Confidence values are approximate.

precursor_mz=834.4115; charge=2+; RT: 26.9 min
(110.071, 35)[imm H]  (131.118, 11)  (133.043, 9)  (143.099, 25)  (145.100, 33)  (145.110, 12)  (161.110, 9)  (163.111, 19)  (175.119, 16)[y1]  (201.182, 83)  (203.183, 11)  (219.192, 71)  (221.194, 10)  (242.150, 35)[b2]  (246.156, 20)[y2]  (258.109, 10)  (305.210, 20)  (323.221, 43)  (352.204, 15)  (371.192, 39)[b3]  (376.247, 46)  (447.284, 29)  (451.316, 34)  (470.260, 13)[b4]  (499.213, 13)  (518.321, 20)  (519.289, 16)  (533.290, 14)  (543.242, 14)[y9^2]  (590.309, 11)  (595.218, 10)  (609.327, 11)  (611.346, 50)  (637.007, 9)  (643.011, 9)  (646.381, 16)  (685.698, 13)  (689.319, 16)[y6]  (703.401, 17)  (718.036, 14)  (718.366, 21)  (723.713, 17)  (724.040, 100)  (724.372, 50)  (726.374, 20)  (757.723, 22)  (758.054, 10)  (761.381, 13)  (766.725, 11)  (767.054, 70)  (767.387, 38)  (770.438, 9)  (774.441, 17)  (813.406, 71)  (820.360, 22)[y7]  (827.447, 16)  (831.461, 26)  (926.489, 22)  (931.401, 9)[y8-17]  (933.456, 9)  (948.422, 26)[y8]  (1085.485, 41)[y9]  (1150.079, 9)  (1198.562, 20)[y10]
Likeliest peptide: IQEVLHQMGQEEAR
Certainty: firm
Modifications: none | Calculated monoisotopic mass: 1666.8097 Da | Error: -0.8 ppm | Backbone bonds with an ion: 9 of 13 | Organism: Penaeus vannamei | Precursor neutral mass: 1666.808 Da

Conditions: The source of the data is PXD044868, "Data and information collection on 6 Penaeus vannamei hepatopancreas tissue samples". Sample: Penaeus vannamei. Recorded for this sample: material: hepatopancreas; treatment: white spot syndrome virus infection; time: 12 h post infection. The proteins underwent trypsin digestion. The instrument used was Q Exactive HF.